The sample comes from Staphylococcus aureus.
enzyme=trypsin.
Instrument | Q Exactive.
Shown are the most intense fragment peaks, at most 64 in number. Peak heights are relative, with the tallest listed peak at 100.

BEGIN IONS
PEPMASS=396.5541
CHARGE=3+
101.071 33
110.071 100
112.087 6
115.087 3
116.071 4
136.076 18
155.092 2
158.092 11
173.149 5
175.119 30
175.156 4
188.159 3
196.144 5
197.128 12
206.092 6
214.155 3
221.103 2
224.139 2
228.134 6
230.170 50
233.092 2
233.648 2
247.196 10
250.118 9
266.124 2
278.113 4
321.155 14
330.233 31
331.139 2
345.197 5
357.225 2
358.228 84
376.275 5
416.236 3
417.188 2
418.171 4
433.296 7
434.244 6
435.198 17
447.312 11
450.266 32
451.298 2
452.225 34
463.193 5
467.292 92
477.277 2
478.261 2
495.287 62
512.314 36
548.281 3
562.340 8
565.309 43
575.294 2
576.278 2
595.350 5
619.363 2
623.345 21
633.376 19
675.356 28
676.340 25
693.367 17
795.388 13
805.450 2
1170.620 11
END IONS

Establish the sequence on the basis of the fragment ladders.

Given a precursor m/z of 396.5541 and a charge of 3+, the neutral mass equals 1186.640 Da.

Stepping through the y ions from the C-terminus, beginning from water plus a proton (19.018):
y1 175.119: +156.101 = R
y3 452.225: +277.106 = a gap that fits N + Y (order open)
y4 565.309: +113.084 = L/I
y5 693.367: +128.058 = Q
Final y -> MH+: 494.28 = a gap that fits H + Q, after taking off the terminal +229.16 (order open)

Beginning at a proton (1.007), read the b ions from the N-terminus:
b1 358.228: +357.221 = Q with the terminal +229.16
b2 495.287: +137.059 = H
b3 623.345: +128.058 = Q

So far the sequence reads [TMT6plex]-QHQL<277.106>R, with masses in place of the unread parts. I and L are not distinguished.

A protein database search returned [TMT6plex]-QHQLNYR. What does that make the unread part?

Gap 277.106 -> NY (277.106)
Its calculated mass is 1186.641 Da, and the precursor gives 1186.640.

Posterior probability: 0.99
Matched peaks:
175.119	y1
452.225	y3
565.309	y4
693.367	y5
358.228	b1
495.287	b2
623.345	b3
158.092	y1-NH3
321.155	y2-NH3
435.198	y3-NH3
548.281	y4-NH3
676.340	y5-NH3
477.277	b2-H2O
478.261	b2-NH3
330.233	a1
467.292	a2
595.350	a3
228.134	int(LN)
250.118	int(NY-CO)
266.124	int(HQ)
278.113	int(NY)
101.071	Imm-Q
110.071	Imm-H
112.087	Imm-R-NH3
136.076	Imm-Y
230.170	whole tag